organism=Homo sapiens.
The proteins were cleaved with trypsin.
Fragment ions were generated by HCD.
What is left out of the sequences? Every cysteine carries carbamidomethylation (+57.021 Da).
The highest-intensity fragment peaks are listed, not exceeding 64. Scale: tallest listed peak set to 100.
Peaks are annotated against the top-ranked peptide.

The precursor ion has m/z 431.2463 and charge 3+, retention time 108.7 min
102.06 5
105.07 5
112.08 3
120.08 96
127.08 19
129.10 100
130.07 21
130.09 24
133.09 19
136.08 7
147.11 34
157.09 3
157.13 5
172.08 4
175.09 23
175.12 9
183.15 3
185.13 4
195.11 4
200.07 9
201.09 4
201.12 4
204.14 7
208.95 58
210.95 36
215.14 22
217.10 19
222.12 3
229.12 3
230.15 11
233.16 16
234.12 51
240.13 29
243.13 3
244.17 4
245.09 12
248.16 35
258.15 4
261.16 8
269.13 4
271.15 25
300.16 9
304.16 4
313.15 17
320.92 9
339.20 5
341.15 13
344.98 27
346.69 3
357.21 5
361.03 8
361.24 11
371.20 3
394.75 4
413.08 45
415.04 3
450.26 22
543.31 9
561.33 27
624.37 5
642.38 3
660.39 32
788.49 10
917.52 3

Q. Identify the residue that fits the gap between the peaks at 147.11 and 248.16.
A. gap=101.05; residue=threonine (T); residue mass=101.05

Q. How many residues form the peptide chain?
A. Number of residues: 11.

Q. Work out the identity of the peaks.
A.
- 147.11: y1
- 248.16: y2
- 361.24: y3
- 561.33: y5
- 660.39: y6
- 788.49: y7
- 394.75: y7 2+
- 917.52: y8
- 129.10: y1-H2O
- 130.09: y1-NH3
- 230.15: y2-H2O
- 543.31: y5-H2O
- 642.38: y6-H2O
- 450.26: y8-H2O 2+
- 245.09: b2-NH3
- 234.12: a2
- 300.16: internal VEA
- 339.20: internal EKV-H2O
- 357.21: internal EKV
- 102.06: E immonium
- 120.08: F immonium

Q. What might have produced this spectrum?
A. NFIEKVEALTK
Match confidence: 99%